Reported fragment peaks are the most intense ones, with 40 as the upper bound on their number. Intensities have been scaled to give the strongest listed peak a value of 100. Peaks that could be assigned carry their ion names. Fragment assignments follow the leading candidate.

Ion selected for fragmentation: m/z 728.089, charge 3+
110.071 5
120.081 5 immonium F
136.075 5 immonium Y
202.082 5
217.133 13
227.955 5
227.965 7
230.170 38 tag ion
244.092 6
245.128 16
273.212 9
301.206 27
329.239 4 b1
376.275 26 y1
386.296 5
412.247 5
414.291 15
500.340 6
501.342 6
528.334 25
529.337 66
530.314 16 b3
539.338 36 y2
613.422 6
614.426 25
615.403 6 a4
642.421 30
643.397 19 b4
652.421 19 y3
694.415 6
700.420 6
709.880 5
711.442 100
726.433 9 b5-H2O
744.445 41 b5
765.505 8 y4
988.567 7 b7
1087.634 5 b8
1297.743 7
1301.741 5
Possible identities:
* [TMT6plex]-VSNLTPFVSNELLYK[TMT6plex] - high, 99%
Modifications: a TMT 6/10/11-plex tag on the N-terminus and a TMT 6/10/11-plex tag on K15
Calculated monoisotopic mass: 2181.2451 Da
Share of listed intensity explained: 37%
Bonds covered: 10 of 14
Observed mass: 2181.245 Da

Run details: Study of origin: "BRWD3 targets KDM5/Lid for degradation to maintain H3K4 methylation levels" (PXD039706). Sample origin: Drosophila melanogaster. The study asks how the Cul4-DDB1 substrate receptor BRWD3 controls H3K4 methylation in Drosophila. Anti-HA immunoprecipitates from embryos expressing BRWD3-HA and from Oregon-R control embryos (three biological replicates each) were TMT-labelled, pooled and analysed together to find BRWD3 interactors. The digest was prepared with trypsin. Fragmentation: HCD; instrument: Orbitrap Fusion.